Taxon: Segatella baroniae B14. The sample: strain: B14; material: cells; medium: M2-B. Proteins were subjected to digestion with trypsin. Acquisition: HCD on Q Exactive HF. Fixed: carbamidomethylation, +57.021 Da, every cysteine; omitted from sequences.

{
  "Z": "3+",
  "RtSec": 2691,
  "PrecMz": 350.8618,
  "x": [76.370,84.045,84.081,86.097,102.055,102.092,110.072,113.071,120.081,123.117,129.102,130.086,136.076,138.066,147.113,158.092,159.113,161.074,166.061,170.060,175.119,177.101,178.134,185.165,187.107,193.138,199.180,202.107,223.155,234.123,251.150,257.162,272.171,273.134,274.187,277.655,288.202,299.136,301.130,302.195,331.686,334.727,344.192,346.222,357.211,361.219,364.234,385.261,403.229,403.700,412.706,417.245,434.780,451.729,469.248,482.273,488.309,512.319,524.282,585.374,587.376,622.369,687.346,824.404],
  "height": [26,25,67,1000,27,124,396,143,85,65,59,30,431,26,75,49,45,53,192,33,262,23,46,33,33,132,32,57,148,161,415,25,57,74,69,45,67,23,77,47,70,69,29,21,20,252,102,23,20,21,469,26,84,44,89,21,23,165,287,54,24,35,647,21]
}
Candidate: LLHYYSVR (0.99)
Elemental formula: C50H75N13O12 | Monoisotopic mass: 1049.5658 Da | Explained intensity: 68% | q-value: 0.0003 | From protein: Putative SusD/RagB family protein (PBR_2392, D8DUB6) | Organism: Segatella baroniae
Assignments:
* 86.097 = immonium L/I
* 110.072 = immonium H
* 136.076 = immonium Y
* 158.092 = y1-NH3
* 159.113 = int. SV-CO
* 175.119 = y1
* 187.107 = int. SV
* 199.180 = a2
* 223.155 = int. LH-CO
* 251.150 = int. LH
* 257.162 = y2-NH3
* 273.134 = int. HY-CO
* 274.187 = y2
* 301.130 = int. HY
* 344.192 = y3-NH3
* 346.222 = b3-H2O
* 361.219 = y3
* 364.234 = b3
* 403.700 = y6-H2O^2
* 412.706 = y6^2
* 469.248 = y7^2
* 524.282 = y4
* 687.346 = y5
* 824.404 = y6